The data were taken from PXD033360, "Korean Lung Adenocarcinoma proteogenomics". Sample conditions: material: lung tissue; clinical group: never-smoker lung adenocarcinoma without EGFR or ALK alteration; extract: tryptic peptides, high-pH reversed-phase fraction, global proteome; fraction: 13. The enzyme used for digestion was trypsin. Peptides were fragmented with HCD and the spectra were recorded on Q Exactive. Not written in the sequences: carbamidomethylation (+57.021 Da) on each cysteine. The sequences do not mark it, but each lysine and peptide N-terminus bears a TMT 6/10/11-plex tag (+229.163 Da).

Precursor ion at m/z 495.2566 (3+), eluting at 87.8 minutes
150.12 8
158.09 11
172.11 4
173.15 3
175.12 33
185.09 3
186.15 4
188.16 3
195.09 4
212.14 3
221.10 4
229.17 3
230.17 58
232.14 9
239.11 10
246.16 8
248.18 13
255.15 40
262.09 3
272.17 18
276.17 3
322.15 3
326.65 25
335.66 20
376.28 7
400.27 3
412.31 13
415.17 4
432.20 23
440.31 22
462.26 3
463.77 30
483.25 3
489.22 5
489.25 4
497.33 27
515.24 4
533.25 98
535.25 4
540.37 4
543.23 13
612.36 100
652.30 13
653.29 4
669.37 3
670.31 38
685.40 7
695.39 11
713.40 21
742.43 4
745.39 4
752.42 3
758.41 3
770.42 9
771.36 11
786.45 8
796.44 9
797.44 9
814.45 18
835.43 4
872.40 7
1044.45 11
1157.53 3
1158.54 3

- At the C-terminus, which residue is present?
  The residue is arginine (R).

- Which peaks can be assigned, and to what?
  y1-17 = 158.09; y1 = 175.12; internal-TH-18 = 221.10; intact tag = 230.17; internal-TH = 239.11; y2-17 = 255.15; internal-TC = 262.09; y2 = 272.17; y5-18^2 = 326.65; y5^2 = 335.66; a2 = 412.31; y3-17 = 415.17; y3 = 432.20; b2 = 440.31; prec-18^3 = 489.25; b3 = 497.33; y4-18 = 515.24; y4 = 533.25; b4 = 612.36; y5-18 = 652.30; y5-17 = 653.29; y5 = 670.31; a5 = 685.40; b5-18 = 695.39; b5 = 713.40; y6 = 771.36; a6 = 786.45; b6-18 = 796.44; b6 = 814.45; y7 = 872.40; y9 = 1044.45; y10 = 1157.53; y10 isotope = 1158.54

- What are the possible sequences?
  PLGDTTHTCPR
Confidence: 0.99